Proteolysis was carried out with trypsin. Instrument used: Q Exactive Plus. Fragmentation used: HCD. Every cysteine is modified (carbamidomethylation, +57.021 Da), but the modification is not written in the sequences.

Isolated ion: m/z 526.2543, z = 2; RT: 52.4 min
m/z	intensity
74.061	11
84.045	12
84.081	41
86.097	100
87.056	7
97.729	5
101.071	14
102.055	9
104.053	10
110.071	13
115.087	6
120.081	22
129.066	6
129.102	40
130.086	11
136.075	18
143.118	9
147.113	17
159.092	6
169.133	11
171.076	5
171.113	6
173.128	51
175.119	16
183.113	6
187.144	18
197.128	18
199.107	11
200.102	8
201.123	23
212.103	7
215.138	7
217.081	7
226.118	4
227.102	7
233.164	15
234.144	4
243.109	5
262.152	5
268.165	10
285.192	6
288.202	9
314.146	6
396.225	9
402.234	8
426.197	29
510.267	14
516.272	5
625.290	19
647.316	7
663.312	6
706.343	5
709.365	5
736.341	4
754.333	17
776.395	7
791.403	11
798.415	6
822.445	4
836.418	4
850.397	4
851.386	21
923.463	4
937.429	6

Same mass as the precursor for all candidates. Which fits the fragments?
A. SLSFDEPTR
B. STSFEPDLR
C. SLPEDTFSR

(C)
Matched b and y fragment ions: 4 for A, 3 for B and 8 for C.

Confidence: 99%
Peak identities:
imm. L/I	86.097
a2+	173.128
y7++	426.197
b2+	201.123
imm. F	120.081
y7+	851.386
y5+	625.290
y6+	754.333
y1+	175.119
y4+	510.267
imm. E-H2O	84.045
imm. T	74.061
imm. E	102.055
b2-H2O+	183.113
y2+	262.152